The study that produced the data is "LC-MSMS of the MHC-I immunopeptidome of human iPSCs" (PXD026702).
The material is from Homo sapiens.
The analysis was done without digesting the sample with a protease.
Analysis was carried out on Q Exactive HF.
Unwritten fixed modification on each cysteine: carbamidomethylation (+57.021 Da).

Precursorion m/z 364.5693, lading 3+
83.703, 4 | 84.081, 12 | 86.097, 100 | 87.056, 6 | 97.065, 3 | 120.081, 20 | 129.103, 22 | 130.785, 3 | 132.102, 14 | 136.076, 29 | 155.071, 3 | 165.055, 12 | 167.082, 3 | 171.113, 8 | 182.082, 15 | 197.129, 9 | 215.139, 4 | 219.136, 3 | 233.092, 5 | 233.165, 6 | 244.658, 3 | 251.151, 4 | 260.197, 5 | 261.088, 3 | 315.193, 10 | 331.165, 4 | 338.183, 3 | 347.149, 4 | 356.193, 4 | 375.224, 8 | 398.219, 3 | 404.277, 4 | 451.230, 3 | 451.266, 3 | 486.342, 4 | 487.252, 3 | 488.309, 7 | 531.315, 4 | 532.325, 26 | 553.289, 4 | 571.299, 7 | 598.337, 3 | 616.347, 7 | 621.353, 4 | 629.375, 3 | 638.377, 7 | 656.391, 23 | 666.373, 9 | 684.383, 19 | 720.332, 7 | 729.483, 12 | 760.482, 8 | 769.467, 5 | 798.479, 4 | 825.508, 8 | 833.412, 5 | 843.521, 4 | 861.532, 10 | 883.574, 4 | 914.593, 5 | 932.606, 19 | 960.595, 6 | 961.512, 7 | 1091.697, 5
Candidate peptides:
  RKFSLKTVL - 0.70
  another sequence or form - 0.30
Observed mass: 1090.686 Da
Assignments:
y1	132.102
b6	760.482
b7	861.532
b8	960.595
b4-H2O++	251.151
b7-H2O	843.521
a3	404.277
a8	932.606
p	1091.697
imm(K-NH3)	84.081
imm(L/I)	86.097
imm(F)	120.081